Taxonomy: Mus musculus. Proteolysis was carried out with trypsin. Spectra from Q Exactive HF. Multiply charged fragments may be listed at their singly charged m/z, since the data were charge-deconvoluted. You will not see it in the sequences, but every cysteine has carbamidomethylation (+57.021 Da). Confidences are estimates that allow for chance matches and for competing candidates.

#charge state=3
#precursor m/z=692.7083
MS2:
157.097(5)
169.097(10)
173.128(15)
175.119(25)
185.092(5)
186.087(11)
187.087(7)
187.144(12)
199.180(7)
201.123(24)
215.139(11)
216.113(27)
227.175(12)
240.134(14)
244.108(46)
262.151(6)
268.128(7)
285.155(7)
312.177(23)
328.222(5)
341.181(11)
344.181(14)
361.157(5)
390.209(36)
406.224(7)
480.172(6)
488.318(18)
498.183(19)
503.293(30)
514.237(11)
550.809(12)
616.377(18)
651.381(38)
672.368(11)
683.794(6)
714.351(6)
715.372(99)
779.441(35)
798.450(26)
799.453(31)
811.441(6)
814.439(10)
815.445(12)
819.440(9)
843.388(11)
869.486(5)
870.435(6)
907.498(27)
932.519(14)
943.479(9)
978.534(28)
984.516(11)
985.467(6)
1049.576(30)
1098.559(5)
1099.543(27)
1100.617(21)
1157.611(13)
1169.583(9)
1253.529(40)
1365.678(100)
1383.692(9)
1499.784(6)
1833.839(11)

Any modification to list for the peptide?
None to report.

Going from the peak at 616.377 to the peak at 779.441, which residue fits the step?
The residue mass of tyrosine (Y) is 163.063, which matches the gap of 163.064.

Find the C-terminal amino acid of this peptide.
R, that is, arginine.

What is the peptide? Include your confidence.
VTITGSPAATQAAQYLISQR
Posterior probability: 0.99

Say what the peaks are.
173.128 -> a2, 175.119 -> y1, 201.123 -> b2, 240.134 -> internal PAA, 341.181 -> internal PAAT, 390.209 -> y3, 503.293 -> y4, 616.377 -> y5, 779.441 -> y6, 907.498 -> y7, 978.534 -> y8, 1049.576 -> y9, 1499.784 -> y14-H2O